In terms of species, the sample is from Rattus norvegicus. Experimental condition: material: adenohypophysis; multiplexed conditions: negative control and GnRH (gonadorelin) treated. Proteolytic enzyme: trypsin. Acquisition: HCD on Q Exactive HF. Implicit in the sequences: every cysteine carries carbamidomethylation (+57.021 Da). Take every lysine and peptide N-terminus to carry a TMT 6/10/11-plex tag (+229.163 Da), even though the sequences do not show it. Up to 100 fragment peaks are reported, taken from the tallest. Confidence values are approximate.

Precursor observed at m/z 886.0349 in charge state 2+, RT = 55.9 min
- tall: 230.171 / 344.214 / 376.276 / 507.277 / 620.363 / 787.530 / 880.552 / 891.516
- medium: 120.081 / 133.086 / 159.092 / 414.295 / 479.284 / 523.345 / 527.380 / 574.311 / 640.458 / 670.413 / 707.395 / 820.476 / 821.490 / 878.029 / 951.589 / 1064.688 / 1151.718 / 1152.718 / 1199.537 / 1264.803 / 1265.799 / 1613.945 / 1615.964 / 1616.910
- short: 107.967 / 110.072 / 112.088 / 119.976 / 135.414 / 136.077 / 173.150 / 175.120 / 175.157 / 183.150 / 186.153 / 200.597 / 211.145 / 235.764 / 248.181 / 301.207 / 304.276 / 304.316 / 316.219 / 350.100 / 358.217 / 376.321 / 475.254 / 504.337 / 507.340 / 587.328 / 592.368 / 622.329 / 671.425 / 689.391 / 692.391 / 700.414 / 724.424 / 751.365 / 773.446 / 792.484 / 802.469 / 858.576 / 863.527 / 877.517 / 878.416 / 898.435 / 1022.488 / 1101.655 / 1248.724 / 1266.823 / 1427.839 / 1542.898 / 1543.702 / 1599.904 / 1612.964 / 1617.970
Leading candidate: NYLSLAPLFFK (confident)
PTMs: only the fixed ones
Monoisotopic mass: 1770.0486 Da
Matched intensity: 60%
Cleavages seen: 9 of 10
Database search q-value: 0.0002
Protein: AP-3 complex subunit delta-1 (Ap3d1, F7F0K5)
Species: Rattus norvegicus
Neutral mass: 1770.055 Da
Ions assigned: 120.081 -> Imm-F, 136.077 -> Imm-Y, 183.150 -> int PL-28, 211.145 -> int PL, 230.171 -> cleaved tag, 316.219 -> a1, 344.214 -> b1, 376.276 -> y1, 479.284 -> a2, 507.277 -> b2, 523.345 -> y2, 592.368 -> a3, 620.363 -> b3, 670.413 -> y3, 689.391 -> b4-18, 707.395 -> b4, 792.484 -> a5, 802.469 -> b5-18, 820.476 -> b5, 863.527 -> y5-17, 877.517 -> parent-17^2, 880.552 -> y5, 891.516 -> b6, 951.589 -> y6, 1101.655 -> b8, 1151.718 -> y8, 1152.718 -> y8 iso1, 1248.724 -> b9, 1264.803 -> y9, 1265.799 -> y9 iso1, 1427.839 -> y10
Likely interfering peptide: NMFEFWDWVGGR/2 at m/z 886.93, with 175.120 -> y1, 475.254 -> b2, 574.311 -> y5, 751.365 -> b4, 898.435 -> b5, 1022.488 -> y8, 1199.537 -> b7